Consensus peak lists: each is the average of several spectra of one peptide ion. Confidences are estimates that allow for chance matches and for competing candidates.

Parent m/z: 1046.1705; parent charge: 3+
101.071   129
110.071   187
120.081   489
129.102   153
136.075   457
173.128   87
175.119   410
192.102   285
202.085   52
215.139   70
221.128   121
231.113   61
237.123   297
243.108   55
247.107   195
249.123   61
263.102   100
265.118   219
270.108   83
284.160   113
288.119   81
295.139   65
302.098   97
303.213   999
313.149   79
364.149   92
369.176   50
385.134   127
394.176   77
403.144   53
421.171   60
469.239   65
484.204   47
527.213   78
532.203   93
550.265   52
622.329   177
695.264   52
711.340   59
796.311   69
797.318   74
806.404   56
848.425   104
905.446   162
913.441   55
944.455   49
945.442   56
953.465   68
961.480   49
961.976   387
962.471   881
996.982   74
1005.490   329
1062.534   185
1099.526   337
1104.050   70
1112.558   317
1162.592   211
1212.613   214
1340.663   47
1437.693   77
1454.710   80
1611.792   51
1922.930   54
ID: YTFDGETVTLSPSQGVNQLHGGPEGFDKR
Posterior probability: 99%
Also possible: -
PTMs: none
Formula: C137H206N38O47
Monoisotopic mass: 3135.4898 Da
Matched intensity: 83%
Taxon: Escherichia coli
Order not shown by the fragments: Y1-T2, F3-D4, G5-V8, T9-L10, S13-V16, P23-E24, G25-D27
Matched peaks: y2 at 303.213; y9 at 962.471; imm F at 120.081; imm Y at 136.075; y1 at 175.119; y18^2 at 961.976; y10 at 1099.526; y19^2 at 1005.490; y21^2 at 1112.558; a2 at 237.123; b2 at 265.118; y11 at 1212.613; b2-H2O at 247.107; imm H at 110.071; y5 at 622.329; y8 at 905.446; imm Q at 101.071; int. TF-CO at 221.128; y7 at 848.425; int. FD at 263.102; int. DGE at 302.098; int. TFD at 364.149; int. GET-H2O at 270.108; int. GET at 288.119; y13 at 1454.710; int. PSQ at 313.149; b4 at 527.213; b3-H2O at 394.176; y13-NH3 at 1437.693; y19-NH3^2 at 996.982; y21-NH3^2 at 1104.050; int. TL at 215.139; b7-H2O at 796.311; y18-NH3^2 at 953.465; int. PSQGV at 469.239; int. PSQ-H2O at 295.139; int. TF at 249.123; int. TF-H2O at 231.113; int. TFDG at 421.171; y9-NH3 at 945.442; int. NQ at 243.108; y17^2 at 913.441; y18 at 1922.930; int. DGET at 403.144; b6-H2O at 695.264; y10^2 at 550.265; y9-H2O at 944.455; y12 at 1340.663

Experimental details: organism=Escherichia coli. These are HCD spectra.